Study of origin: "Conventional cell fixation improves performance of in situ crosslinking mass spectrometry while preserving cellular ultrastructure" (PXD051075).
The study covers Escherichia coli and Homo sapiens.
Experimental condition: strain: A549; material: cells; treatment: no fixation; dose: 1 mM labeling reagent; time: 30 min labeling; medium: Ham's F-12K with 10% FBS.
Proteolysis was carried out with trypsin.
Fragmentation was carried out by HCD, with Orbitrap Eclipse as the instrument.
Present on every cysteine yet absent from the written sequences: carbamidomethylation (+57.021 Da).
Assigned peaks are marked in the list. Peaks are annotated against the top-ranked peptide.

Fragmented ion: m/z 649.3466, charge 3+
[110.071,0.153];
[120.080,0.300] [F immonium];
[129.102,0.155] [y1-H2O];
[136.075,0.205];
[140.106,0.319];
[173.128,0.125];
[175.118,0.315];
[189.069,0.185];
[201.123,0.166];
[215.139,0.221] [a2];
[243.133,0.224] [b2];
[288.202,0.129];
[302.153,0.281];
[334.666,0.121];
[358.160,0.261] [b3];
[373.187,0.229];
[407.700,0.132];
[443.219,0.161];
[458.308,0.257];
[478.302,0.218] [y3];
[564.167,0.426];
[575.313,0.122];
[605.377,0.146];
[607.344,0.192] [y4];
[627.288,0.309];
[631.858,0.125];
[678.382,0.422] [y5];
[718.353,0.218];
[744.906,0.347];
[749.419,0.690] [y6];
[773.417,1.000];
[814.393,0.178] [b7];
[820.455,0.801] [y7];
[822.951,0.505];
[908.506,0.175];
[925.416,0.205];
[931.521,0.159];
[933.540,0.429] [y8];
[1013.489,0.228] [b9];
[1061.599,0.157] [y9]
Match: IEDLSQQAQLAAAEK[Propionyl]FK (probable, 85%)
Chemical formula: C86H140N22O29
Share of listed intensity explained: 41%
Bonds covered: 10 of 16
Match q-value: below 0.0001
Residues whose order the peaks leave open: I1-E2, L4-Q7, K15-K17